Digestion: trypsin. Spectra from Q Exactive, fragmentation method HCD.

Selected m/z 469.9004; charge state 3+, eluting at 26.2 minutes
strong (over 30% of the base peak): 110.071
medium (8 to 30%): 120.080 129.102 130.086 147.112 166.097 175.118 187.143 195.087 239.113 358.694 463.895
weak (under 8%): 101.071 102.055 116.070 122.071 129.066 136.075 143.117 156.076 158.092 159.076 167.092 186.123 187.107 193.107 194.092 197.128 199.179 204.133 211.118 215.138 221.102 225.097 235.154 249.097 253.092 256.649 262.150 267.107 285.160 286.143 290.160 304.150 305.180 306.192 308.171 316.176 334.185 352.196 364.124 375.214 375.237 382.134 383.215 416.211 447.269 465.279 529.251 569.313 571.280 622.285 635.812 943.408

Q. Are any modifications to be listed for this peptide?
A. No modifications to list.

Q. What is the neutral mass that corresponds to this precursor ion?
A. (m/z − 1.00728) × 3 = 1406.679 Da.

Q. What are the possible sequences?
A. HTIIEQDHETGK [99%]

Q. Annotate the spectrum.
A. 110.071 is imm(H) | 129.102 is y1-H2O+ | 463.895 is prec-H2O+++ | 239.113 is b2+ | 187.143 is TI-CO internal | 130.086 is y1-NH3+ | 147.112 is y1+ | 215.138 is TI internal | 267.107 is HE internal | 102.055 is imm(E) | 253.092 is DH internal | 101.071 is imm(Q) | 197.128 is TI-H2O internal | 305.180 is y3+ | 943.408 is y8+ | 465.279 is b4+ | 204.133 is y2+ | 571.280 is y5+ | 211.118 is a2+ | 352.196 is b3+ | 221.102 is b2-H2O+ | 635.812 is y11++ | 225.097 is DH-CO internal | 249.097 is HE-H2O internal | 186.123 is y2-H2O+ | 382.134 is DHE internal | 364.124 is DHE-H2O internal | 187.107 is y2-NH3+ | 286.143 is y5++ | 447.269 is b4-H2O+ | 159.076 is TG internal | 416.211 is y4-H2O+ | 334.185 is b3-H2O+ | 622.285 is b11-H2O++

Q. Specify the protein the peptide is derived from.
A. Succinate dehydrogenase [ubiquinone] flavoprotein subunit, mitochondrial (Bm1936, A0A0H5S8R3), residues 628 to 639 (not unique: other genes encoding it, 1).

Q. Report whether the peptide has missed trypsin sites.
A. There are none.

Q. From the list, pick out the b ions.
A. b2, b3 and b4.

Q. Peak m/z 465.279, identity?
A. m/z 465.279 is b4+: the first 4 residues (HTII), charge 1+.